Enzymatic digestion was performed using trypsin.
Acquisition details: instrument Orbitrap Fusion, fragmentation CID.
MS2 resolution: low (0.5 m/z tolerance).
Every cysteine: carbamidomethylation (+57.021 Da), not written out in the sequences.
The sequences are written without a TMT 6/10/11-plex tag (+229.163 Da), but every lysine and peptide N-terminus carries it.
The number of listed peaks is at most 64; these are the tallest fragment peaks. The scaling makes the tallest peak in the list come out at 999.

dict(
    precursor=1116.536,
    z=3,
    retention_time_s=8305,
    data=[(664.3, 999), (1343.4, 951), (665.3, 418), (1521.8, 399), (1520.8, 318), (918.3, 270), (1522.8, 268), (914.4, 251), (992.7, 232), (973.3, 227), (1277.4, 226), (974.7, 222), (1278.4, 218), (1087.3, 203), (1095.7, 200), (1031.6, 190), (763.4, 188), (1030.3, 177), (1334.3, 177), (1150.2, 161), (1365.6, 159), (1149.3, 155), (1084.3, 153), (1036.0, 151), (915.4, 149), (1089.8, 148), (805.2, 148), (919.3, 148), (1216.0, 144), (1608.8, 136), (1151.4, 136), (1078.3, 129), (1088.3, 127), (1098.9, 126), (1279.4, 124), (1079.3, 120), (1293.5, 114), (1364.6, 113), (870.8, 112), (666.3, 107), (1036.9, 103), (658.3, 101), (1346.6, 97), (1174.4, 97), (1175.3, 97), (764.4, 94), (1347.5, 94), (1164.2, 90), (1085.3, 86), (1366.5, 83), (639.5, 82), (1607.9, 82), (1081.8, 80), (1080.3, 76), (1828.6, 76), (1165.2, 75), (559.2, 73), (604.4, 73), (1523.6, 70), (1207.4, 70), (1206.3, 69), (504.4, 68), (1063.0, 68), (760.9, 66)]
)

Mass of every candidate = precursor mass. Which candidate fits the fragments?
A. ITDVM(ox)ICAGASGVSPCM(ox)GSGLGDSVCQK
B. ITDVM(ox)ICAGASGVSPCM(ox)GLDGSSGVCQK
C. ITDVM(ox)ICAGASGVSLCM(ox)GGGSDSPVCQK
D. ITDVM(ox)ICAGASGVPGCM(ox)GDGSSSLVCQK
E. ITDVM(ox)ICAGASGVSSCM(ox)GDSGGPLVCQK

E. How many b and y ions match? 20 for A, 20 for B, 20 for C, 18 for D and 24 for E.

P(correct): 0.99
Fragment assignments:
559.2  b3
658.3  b4
664.3  y3
665.3  y3 iso1
760.9  b13(2+)
763.4  y4
764.4  y4 iso1
805.2  b5
870.8  y14(2+)
914.4  y15(2+)
918.3  b6
919.3  b6 iso1
973.3  y6
1030.3  y7
1036.0  y18(2+)
1078.3  b7
1087.3  y8 or b19(2+)
1149.3  b8
1174.4  y9
1277.4  b10
1278.4  b10 iso1
1346.6  y11
1347.5  y11 iso1
1364.6  b11
1520.8  b13